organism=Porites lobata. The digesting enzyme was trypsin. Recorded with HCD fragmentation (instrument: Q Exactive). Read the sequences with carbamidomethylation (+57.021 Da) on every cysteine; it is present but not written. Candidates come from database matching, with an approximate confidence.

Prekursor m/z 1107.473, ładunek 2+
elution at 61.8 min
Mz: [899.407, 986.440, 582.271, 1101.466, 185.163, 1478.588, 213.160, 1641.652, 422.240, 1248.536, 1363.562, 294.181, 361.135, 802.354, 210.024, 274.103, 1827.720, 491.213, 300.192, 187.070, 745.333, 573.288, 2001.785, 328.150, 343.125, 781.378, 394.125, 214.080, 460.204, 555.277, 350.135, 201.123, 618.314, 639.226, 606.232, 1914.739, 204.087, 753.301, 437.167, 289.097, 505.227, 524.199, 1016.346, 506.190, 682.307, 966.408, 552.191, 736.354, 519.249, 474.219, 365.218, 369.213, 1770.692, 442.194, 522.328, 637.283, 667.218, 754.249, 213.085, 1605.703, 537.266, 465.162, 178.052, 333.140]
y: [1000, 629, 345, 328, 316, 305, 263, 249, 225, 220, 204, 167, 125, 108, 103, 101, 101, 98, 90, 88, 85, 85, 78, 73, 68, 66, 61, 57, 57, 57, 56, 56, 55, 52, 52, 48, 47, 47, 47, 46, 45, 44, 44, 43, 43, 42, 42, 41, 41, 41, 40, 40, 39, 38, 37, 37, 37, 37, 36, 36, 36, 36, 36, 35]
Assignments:
y2 +FK 294.181
y3 +A 365.218
y4 +G 422.240
y5 +C 582.271
y6 +Y 745.333
y7 +G 802.354
y8 +P 899.407
y9 +S 986.440
y10 +D 1101.466
y11 +F 1248.536
y12 +D 1363.562
y13 +D 1478.588
y14 +Y 1641.652
y15 +E 1770.692
y16 +G 1827.720
y17 +S 1914.739
y18 +S 2001.785
b2 +VL 213.160
b3 +S 300.192
b6 +SGE 573.288
b7 +Y 736.354
b9 +DD 966.408
b4-H2O 369.213
b6-H2O 555.277
a2 185.163
int(GE) 187.070
int(LS) 201.123
int(SGE) 274.103
int(CGA) 289.097
int(GEY) 350.135
int(SSGE) 361.135
int(YDD) 394.125
int(SGEY) 437.167
int(GEYD) 465.162
int(PGYCGA) 606.232
Candidates, best first:
1. VLSSGEYDDFDSPGYCGAFK | very strong, 99%
Modifications: only the fixed ones; Formula: C98H136N22O35S; Calculated monoisotopic mass: 2212.9259 Da; Bonds covered: 17 of 19; Species: Porites lobata; Order not fixed by the main ion series: V1-L2, F19-K20